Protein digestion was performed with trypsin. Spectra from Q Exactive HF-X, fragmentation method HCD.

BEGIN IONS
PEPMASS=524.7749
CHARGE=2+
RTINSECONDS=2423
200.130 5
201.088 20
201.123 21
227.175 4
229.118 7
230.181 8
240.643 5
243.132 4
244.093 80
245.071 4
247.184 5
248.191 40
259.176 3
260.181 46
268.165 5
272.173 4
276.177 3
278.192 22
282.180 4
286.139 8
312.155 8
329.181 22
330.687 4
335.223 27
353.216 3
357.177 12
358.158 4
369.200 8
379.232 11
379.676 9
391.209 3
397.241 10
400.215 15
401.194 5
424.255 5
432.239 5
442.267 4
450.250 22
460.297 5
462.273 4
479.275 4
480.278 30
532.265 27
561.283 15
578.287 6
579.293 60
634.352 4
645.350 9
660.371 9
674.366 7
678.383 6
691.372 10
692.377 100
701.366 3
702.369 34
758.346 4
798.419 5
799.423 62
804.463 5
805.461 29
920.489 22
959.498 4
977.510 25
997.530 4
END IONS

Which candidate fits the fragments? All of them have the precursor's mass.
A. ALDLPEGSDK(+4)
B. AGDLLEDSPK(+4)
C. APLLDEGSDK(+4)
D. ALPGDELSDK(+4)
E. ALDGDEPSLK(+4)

Option B. b and y ions matched in the spectrum: 1 for A, 10 for B, 2 for C, 2 for D and 3 for E.

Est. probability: 0.99
Explained peaks: {"int DL-28": 201.123, "int LL": 227.175, "int DL": 229.118, "y2-18": 230.181, "int LE": 243.132, "b3": 244.093, "y2": 248.191, "int GDL": 286.139, "a4": 329.181, "y3": 335.223, "b4": 357.177, "y4-18": 432.239, "y4": 450.250, "y5-18": 561.283, "y5": 579.293, "y6-18": 674.366, "y6": 692.377, "y7": 805.461, "y8": 920.489, "y9-18": 959.498, "y9": 977.510}